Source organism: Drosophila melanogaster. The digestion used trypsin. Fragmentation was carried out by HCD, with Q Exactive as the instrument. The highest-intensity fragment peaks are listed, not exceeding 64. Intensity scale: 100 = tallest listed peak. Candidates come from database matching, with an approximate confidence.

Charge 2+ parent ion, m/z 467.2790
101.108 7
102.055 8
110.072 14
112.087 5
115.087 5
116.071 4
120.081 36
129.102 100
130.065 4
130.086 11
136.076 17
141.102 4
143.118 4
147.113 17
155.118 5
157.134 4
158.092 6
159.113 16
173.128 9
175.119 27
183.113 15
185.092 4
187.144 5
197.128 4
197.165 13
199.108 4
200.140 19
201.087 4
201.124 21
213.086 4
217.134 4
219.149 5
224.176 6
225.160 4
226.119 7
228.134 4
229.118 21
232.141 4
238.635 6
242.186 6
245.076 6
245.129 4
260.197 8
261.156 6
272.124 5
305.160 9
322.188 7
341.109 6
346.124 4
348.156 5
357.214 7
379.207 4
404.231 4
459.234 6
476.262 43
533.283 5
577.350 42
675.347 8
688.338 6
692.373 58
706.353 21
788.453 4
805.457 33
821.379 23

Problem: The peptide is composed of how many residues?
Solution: Peptide length = 8 residues.

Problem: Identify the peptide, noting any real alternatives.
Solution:
1. KLN(+0.98)GVVFR [99%]

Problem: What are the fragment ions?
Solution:
ion	m/z
a(1)	101.11
R-NH3 immonium	112.09
F immonium	120.08
y(1)-NH3	158.09
y(1)	175.12
b(4)-NH3²⁺	199.11
b(2)-H2O	224.18
b(2)-NH3	225.16
b(2)	242.19
internal N(+0.98)GV	272.12
y(2)-NH3	305.16
y(2)	322.19
b(3)	357.21
y(3)-NH3	404.23
y(5)	577.35
y(6)-NH3	675.35
y(6)	692.37
y(7)	805.46